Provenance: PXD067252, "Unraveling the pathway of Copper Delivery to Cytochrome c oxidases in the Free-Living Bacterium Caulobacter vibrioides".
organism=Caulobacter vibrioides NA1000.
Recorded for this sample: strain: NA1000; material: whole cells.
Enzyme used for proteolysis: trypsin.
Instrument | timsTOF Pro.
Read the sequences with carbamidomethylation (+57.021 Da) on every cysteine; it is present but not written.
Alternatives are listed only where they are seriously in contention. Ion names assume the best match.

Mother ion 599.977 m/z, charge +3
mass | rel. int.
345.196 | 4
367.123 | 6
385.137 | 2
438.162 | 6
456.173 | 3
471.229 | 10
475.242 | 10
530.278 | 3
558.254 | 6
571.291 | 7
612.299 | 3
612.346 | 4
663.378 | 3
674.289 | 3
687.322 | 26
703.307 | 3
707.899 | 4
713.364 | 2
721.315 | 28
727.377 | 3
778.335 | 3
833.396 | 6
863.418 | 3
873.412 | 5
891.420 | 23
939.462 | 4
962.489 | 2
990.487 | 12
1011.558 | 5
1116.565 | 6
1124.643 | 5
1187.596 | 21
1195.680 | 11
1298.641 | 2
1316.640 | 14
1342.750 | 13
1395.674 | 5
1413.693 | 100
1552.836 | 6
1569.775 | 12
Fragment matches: 612.346 (y5); 1011.558 (y9); 1124.643 (y10); 1195.680 (y11); 1342.750 (y12); 385.137 (b4); 456.173 (b5); 367.123 (b4-H2O); 438.162 (b5-H2O)
Interpretation: [Gln->pyro-Glu]-QADSAFALANTIAEHKK (90%)
Modifications: cyclisation to pyroglutamate on the N-terminus | Calculated monoisotopic mass: 1796.9057 Da | Source protein: O-succinylhomoserine sulfhydrylase (metZ, A0A0H3C9I9) | Observed mass: 1796.909 Da | Order not shown by the fragments: Q1-S4, A9-I12, A13-K17